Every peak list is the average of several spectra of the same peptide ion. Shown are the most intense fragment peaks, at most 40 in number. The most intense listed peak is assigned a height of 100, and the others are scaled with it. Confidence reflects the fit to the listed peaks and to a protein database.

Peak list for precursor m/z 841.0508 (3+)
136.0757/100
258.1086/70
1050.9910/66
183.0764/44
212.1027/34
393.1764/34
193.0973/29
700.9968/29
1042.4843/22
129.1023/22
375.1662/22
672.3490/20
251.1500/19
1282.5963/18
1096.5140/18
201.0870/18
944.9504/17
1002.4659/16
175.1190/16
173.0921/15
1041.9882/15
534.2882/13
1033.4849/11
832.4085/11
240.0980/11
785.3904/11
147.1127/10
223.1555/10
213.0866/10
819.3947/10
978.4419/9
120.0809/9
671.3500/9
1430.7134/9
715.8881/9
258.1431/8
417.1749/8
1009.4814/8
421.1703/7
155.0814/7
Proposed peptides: {"EAGYPN(+0.98)GFSTTLWSSHNHSTAQK": "secure, 99%"}
Formula: C110H157N31O38
Calculated mass: 2520.1306 Da
Bonds covered: 12 of 22
Protein: Glutathione-binding protein GsiB (gsiB, P75797)
Position in protein: 340-362
Protein's organism: Escherichia coli
Order taken from the database: E1-A2, G7-L12, S15-H16, S19-Q22
Explained peaks: Imm-F (120.08); y1-18 (129.10); Imm-Y (136.08); y1 (147.11); a2 (173.09); b2-18 (183.08); b2 (201.09); int PN(+0.98) (213.09); b3-18 (240.10); b3 (258.11); y2-17 (258.14); a4 (393.18); int PN(+0.98)GF (417.17); b4 (421.17); y5 (534.29); y6 (671.35); y7 (785.39); y17^2 (944.95); y18^2 (1002.47); y9 (1009.48); y19-18^2 (1041.99); y19-17^2 (1042.48); y19^2 (1050.99); y10 (1096.51); y11 (1282.60)

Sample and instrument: Derived from Escherichia coli. Fragmentation type: HCD.